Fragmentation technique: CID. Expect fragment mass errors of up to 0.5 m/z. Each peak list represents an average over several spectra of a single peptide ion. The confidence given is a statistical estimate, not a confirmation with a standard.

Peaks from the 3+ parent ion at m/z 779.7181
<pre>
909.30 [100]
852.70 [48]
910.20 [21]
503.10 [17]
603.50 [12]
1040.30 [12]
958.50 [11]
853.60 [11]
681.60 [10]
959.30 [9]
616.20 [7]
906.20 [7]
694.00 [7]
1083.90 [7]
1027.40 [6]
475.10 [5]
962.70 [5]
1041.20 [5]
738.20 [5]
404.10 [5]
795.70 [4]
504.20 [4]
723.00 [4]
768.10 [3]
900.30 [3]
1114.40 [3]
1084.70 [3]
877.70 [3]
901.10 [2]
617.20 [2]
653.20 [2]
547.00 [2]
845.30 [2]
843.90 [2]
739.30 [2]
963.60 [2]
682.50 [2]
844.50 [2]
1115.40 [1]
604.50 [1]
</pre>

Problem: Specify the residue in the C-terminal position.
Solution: It is lysine (K).

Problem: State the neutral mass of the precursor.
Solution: M = (m/z − 1.00728) × 3 = 2336.132 Da.

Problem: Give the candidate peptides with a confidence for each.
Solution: EEYVLNDIGVIFHGDFNDIK
Probability: 0.99

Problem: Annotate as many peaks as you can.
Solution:
- y10++, 603.50
- y12++, 681.60
- y13++, 738.20
- y14++, 795.70
- y15++, 852.70
- y16++, 909.30
- y18++, 1040.30
- b3-H2O, 404.10
- b4-H2O, 503.10
- b5-H2O, 616.20
- y17++ or b8-H2O, 958.50
- b4-H2O iso1, 504.20
- b5-H2O iso1, 617.20

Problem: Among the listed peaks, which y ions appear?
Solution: y10, y12, y13, y14, y15, y16 and y18.

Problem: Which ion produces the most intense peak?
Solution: mz=909.30; ion=y16++; description=the last 16 residues (LNDIGVIFHGDFNDIK), charge 2+

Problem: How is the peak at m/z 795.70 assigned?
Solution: m/z 795.70 corresponds to y14++, i.e. the last 14 residues (DIGVIFHGDFNDIK), charge 2+.